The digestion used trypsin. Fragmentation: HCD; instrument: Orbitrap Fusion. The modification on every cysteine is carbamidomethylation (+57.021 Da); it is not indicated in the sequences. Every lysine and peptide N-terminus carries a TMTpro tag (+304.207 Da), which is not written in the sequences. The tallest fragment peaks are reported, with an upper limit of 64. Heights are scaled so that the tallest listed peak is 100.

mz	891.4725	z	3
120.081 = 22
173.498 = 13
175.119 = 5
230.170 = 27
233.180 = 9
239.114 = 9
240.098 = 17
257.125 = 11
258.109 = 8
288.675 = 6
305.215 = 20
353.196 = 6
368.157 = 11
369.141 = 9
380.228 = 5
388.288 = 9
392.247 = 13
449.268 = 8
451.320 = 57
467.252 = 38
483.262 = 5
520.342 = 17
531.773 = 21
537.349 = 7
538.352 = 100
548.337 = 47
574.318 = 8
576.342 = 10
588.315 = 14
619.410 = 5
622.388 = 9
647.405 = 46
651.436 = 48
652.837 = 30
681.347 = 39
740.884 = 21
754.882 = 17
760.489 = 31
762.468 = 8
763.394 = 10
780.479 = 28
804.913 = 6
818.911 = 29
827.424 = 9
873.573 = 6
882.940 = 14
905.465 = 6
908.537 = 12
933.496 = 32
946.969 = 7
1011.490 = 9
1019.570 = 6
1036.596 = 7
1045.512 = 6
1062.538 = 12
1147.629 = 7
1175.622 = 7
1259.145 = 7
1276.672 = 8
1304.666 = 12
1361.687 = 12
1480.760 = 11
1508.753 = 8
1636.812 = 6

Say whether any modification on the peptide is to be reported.
Nope.

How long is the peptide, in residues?
17 residues in total.

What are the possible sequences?
RDEIDELEGFQQQEISK
Conf.: 99%

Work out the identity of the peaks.
Imm-F (120.081) | QE-H2O internal (240.098) | QQ internal (257.125) | QE internal (258.109) | b2^2+ (288.675) | cleaved tag (305.215) | b3^2+ (353.196) | y1 (451.320) | b5^2+ (467.252) | y2-H2O (520.342) | b6^2+ (531.773) | y2 (538.352) | y7-NH3^2+ (574.318) | b2 (576.342) | b7^2+ (588.315) | y3 (651.436) | b8^2+ (652.837) | b9^2+ (681.347) | y10-NH3^2+ (740.884) | b10^2+ (754.882) | y4-H2O (762.468) | y4 (780.479) | b11^2+ (818.911) | b12^2+ (882.940) | y5 (908.537) | b5 (933.496) | b13^2+ (946.969) | b14^2+ (1011.490) | y6-NH3 (1019.570) | y6 (1036.596) | b6-NH3 (1045.512) | b6 (1062.538) | y7-NH3 (1147.629) | b7 (1175.622) | a8 (1276.672) | b8 (1304.666) | b9 (1361.687) | y10-NH3 (1480.760) | b10 (1508.753) | b11 (1636.812)

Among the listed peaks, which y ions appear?
y1, y2, y3, y4, y5 and y6.

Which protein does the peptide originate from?
Golgin subfamily A member 1 (Golga1, A6JEW1), residues 167 to 183.

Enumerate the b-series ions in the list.
b2, b3, b5, b6, b7, b8, b9, b10, b11, b12, b13 and b14.